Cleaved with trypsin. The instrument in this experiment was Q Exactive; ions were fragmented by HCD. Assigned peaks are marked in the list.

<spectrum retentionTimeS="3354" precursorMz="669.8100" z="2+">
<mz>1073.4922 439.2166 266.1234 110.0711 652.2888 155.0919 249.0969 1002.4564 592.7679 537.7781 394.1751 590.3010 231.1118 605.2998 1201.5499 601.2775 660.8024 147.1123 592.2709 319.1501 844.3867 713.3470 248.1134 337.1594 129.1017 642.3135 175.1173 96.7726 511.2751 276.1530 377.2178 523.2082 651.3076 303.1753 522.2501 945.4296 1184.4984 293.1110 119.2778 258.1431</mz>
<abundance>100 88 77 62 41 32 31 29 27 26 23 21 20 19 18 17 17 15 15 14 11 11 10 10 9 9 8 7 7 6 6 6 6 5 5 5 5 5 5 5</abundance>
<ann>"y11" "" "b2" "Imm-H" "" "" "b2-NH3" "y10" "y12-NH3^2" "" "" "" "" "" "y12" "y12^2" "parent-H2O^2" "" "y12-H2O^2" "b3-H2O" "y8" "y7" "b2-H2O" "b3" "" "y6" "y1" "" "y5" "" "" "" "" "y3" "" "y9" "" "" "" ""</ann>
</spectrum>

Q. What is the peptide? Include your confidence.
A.
#1 HQAGTMAMAHAGR [firm]

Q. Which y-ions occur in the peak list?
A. y1, y3, y5, y6, y7, y8, y9, y10, y11 and y12.

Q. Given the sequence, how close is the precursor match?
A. A theoretical m/z of 669.8113 puts the error at -2.0 ppm.

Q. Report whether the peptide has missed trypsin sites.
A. No.

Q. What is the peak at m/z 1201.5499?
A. The identity of the m/z 1201.5499 peak is y12: the last 12 residues (QAGTMAMAHAGR), charge 1+.